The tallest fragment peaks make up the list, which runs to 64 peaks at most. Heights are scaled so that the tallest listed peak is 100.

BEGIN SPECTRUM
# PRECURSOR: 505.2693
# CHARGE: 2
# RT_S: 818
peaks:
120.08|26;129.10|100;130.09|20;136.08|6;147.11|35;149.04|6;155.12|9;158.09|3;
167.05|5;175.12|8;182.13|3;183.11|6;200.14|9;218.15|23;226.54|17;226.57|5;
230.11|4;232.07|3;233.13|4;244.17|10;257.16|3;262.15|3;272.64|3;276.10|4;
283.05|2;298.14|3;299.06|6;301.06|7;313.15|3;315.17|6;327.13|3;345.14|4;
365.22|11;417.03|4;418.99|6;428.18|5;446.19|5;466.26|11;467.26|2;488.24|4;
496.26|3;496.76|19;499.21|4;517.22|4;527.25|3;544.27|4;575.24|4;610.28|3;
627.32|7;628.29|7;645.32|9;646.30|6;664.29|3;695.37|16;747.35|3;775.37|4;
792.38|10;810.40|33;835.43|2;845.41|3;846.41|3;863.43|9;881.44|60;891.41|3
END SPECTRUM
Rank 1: KADTQTFAK [almost certain, 99%]
Modifications: none; Calculated monoisotopic mass: 1008.5240 Da; Share of listed intensity explained: 75%; Bond coverage: 7 of 8; Source protein: Radical SAM protein (CBS1_00705, A0ABX5QPT7); Organism: Fervidobacterium changbaicum; Observed mass: 1008.524 Da; Order taken from the database: T4-Q5
Peak identities: 120.08 imm(F) | 129.10 y1-H2O | 130.09 y1-NH3 | 147.11 y1 | 182.13 b2-H2O | 183.11 b2-NH3 | 200.14 b2 | 218.15 y2 | 230.11 int. TQ | 272.64 b5++ | 298.14 b3-NH3 | 315.17 b3 | 327.13 int. DTQ-H2O | 345.14 int. DTQ | 365.22 y3 | 446.19 int. DTQT | 466.26 y4 | 496.26 precursor-H2O++ | 496.76 precursor-NH3++ | 527.25 b5-NH3 | 544.27 b5 | 627.32 b6-H2O | 628.29 b6-NH3 | 645.32 b6 | 695.37 y6 | 775.37 b7-NH3 | 792.38 b7 | 810.40 y7 | 835.43 a8 | 845.41 b8-H2O | 863.43 b8 | 881.44 y8

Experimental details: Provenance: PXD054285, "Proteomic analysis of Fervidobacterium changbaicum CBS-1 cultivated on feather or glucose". Taxonomy: Fervidobacterium changbaicum. Sample details: strain: CBS-1; genome: CP026721. The protease here was trypsin. The instrument used was Orbitrap Exploris 480.